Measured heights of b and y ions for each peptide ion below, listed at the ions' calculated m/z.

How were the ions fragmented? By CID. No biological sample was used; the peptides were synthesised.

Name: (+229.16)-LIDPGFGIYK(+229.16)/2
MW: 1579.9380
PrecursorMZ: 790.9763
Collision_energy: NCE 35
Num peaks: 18
343.254 10 b1
376.276 4 y1
428.760 2 y5++
456.338 8 b2
539.339 8 y2
571.365 99 b3
652.423 1 y3
709.445 6 y4
725.440 1 b5
856.513 3 y5
872.508 3 b6
913.534 2 y6
929.529 2 b7
1010.587 100 y7
1042.613 3 b8
1125.614 7 y8
1205.677 3 b9
1238.698 5 y9

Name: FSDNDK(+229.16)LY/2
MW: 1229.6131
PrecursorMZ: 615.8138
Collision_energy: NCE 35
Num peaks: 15
235.108 3 b2
295.165 7 y2
350.135 1 b3
441.250 1 y5++
464.178 8 b4
468.735 27 b6++
498.764 7 y6++
525.277 100 b7++
542.280 5 y7++
579.205 9 b5
652.423 11 y3
767.450 10 y4
881.493 5 y5
936.462 14 b6
996.520 5 y6

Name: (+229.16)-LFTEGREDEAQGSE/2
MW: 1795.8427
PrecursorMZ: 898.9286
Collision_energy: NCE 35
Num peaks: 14
343.254 43 b1
490.323 29 b2
491.210 14 y5
589.306 57 b8++
591.370 29 b3
653.827 14 b9++
654.271 100 y12++
720.413 71 b4
735.279 29 y7
753.375 14 b11++
1077.444 43 y10
1177.605 29 b8
1307.535 43 y12
1454.603 14 y13

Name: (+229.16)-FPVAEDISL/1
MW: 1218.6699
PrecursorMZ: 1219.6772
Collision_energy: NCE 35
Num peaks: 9
377.239 8 b1
474.291 2 b2
573.360 9 b3
644.397 9 b4
773.440 15 b5
843.446 14 y8
888.466 100 b6
1001.551 48 b7
1088.583 27 b8

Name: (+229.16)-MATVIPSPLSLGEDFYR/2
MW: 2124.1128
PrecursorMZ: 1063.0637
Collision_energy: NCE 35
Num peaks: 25
361.211 6 b1
432.248 10 b2
485.251 14 y3
533.295 23 b3
600.278 3 y4
632.364 45 b4
729.320 1 y5
745.448 54 b5
786.342 4 y6
899.426 4 y7
929.533 6 b7
986.458 4 y8
1026.586 3 b8
1099.542 1 y9
1139.670 2 b9
1196.595 12 y10
1283.627 3 y11
1339.786 1 b11
1380.679 100 y12
1493.763 25 y13
1525.850 2 b13
1592.832 5 y14
1640.877 5 b14
1693.880 6 y15
1764.917 6 y16

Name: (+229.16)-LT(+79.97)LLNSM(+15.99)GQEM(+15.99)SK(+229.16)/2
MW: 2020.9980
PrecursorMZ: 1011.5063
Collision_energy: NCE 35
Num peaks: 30
343.254 19 b1
376.276 35 y1
462.737 3 y6++
463.308 19 y2
524.268 31 b2
536.254 2 y7++
579.770 1 y8++
610.343 31 y3
637.352 22 b3
693.334 2 y10++
739.386 24 y4
749.876 7 y11++
750.436 94 b4
840.383 4 y12++
864.479 78 b5
867.444 19 y5
924.466 53 y6
951.511 19 b6
1071.501 16 y7
1098.547 6 b7
1155.568 5 b8
1158.533 57 y8
1272.576 79 y9
1283.627 14 b9
1385.660 71 y10
1412.669 18 b10
1498.744 100 y11
1559.705 5 b11
1646.737 3 b12
1679.758 5 y12

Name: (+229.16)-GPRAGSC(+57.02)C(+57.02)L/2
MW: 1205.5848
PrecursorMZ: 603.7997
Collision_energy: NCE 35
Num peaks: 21
287.192 12 b1
292.133 19 y2
306.195 3 b4++
334.706 4 b5++
378.222 7 b6++
384.244 2 b2
412.181 9 y7++
452.163 9 y3
458.237 21 b7++
538.252 100 b8++
539.195 15 y4
540.346 22 b3
596.217 6 y5
611.383 2 b4
667.254 8 y6
668.404 5 b5
755.436 7 b6
823.355 3 y7
915.467 4 b7
920.408 17 y8
1075.497 1 b8

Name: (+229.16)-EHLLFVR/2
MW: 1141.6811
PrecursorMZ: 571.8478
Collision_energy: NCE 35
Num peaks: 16
175.119 29 y1
274.187 6 y2
359.213 54 b1
361.724 76 b4++
392.745 11 y6++
421.256 44 y3
435.258 67 b5++
484.792 13 b6++
496.272 48 b2
534.340 28 y4
609.356 66 b3
647.424 30 y5
722.440 83 b4
784.483 100 y6
869.508 78 b5
968.577 64 b6

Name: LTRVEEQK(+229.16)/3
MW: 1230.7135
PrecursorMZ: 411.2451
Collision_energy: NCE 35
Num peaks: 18
188.642 1 y1++
215.139 8 b2
252.671 19 y2++
300.179 14 b5++
317.192 8 y3++
364.701 31 b6++
371.240 8 b3
376.276 100 y1
381.713 4 y4++
428.730 41 b7++
431.248 3 y5++
470.309 6 b4
504.334 43 y2
509.298 56 y6++
559.822 50 y7++
599.351 15 b5
633.377 5 y3
728.394 15 b6

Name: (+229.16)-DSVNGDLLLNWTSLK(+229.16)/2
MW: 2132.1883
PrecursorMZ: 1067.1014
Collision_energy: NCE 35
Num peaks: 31
345.197 17 b1
376.276 20 y1
432.229 11 b2
489.360 11 y2
531.298 9 b3
545.827 2 y7++
576.392 15 y3
602.369 9 y8++
645.341 15 b4
677.440 20 y4
702.362 6 b5
801.956 6 y12++
817.389 100 b6
863.519 32 y5
895.006 3 y14++
930.473 26 b7
977.562 43 y6
1043.557 77 b8
1090.646 45 y7
1156.641 25 b9
1203.730 18 y8
1270.684 28 b10
1316.814 49 y9
1431.841 9 y10
1456.763 8 b11
1488.862 8 y11
1557.811 9 b12
1602.905 14 y12
1701.974 5 y13
1757.927 11 b14
1789.006 8 y14

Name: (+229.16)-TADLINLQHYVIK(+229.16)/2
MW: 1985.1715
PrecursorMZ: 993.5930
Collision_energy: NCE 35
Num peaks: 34
331.218 8 b1
376.276 41 y1
402.255 7 b2
489.360 37 y2
517.282 100 b3
565.350 1 y7++
588.428 32 y3
618.351 17 b9++
622.372 1 y8++
630.366 39 b4
678.914 1 y9++
699.883 17 b10++
735.456 13 y10++
743.450 43 b5
749.417 20 b11++
751.492 54 y4
792.969 2 y11++
805.959 8 b12++
828.488 6 y12++
857.493 44 b6
888.550 74 y5
970.577 50 b7
1016.609 24 y6
1098.636 60 b8
1129.693 21 y7
1235.695 31 b9
1243.736 51 y8
1356.820 19 y9
1398.758 20 b10
1469.904 58 y10
1497.826 25 b11
1584.931 6 y11
1610.910 31 b12
1655.968 7 y12